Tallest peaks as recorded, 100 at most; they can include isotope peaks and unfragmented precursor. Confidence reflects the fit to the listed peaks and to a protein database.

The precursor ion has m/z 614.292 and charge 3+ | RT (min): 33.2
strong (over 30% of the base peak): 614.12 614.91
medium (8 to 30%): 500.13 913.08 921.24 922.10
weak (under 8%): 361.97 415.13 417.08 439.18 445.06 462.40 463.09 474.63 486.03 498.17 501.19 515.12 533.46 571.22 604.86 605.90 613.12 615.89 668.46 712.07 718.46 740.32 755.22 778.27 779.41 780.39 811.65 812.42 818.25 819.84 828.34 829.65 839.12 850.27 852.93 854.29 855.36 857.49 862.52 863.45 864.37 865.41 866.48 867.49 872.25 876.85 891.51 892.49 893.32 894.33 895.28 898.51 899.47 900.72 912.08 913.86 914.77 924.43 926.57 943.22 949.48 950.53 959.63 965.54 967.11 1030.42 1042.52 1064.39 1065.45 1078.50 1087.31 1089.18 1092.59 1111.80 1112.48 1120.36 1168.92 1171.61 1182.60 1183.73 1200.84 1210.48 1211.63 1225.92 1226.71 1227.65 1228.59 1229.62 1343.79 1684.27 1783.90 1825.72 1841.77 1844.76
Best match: RYYDYDHGSLGEPIR (99%)
Mods: none; Theoretical neutral mass: 1839.8540 Da; Matched intensity: 8%; Bond coverage: 9 of 14; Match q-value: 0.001; Order taken from the database: R1-Y3, E12-R15
Peak annotations:
- 571.22: y5
- 828.34: y8
- 965.54: y9
- 498.17: z4
- 668.46: z6
- 755.22: z7
- 812.42: z8
- 949.48: z9
- 1064.39: z10
- 1227.65: z11
- 500.13: c3
- 778.27: c5
- 1030.42: c7
- 1087.31: c8

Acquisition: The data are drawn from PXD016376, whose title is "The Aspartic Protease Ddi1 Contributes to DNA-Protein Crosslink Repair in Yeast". Species of origin: Saccharomyces cerevisiae. The study asks whether the conserved aspartic protease Ddi1 helps repair DNA-protein crosslinks in budding yeast. Chromatin from yeast lacking WSS1 and DDI1, complemented with either wild-type DDI1 or the protease-dead ddi1-D220A and treated with hydroxyurea, was compared by SILAC proteomics. Sample details: material: chromatin fraction. The proteins underwent trypsin digestion. Instrument: Orbitrap Fusion; fragmentation: EThcD. Fragment tolerance: 0.5 m/z.